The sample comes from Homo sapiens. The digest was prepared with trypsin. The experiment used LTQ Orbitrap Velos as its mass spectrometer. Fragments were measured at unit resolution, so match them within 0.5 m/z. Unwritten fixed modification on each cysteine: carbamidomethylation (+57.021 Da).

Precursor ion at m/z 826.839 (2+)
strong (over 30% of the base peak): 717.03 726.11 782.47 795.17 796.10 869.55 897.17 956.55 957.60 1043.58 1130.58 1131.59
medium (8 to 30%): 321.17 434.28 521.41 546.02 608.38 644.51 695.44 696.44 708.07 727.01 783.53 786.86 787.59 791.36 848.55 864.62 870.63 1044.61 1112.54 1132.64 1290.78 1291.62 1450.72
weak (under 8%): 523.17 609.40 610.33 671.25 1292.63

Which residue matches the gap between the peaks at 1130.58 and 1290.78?
It works out to 160.20, which fits cysteine (C) with carbamidomethylation (residue mass 160.03).

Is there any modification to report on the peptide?
No reportable modification.

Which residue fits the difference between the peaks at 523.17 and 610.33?
Gap of 87.16 observed, consistent with residue mass 87.03 for serine (S).

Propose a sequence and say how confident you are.
TTCCSSSSSSSSSLSK (confidence 0.99)

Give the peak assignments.
* 434.28 = y4
* 521.41 = y5
* 523.17 = b4
* 608.38 = y6
* 609.40 = y6 13C
* 610.33 = b5
* 695.44 = y7
* 696.44 = y7 13C
* 717.03 = y14-H2O 2+
* 726.11 = y14 2+
* 782.47 = y8
* 783.53 = y8 13C
* 869.55 = y9
* 870.63 = y9 13C
* 956.55 = y10
* 957.60 = y10 13C
* 1043.58 = y11
* 1044.61 = y11 13C
* 1112.54 = y12-H2O
* 1130.58 = y12
* 1131.59 = y12 13C
* 1290.78 = y13
* 1291.62 = y13 13C
* 1450.72 = y14

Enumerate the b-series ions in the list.
b4 and b5.

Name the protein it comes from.
SH3 and PX domain-containing protein 2A (SH3PXD2A, Q5TCZ1), residues 698 to 713.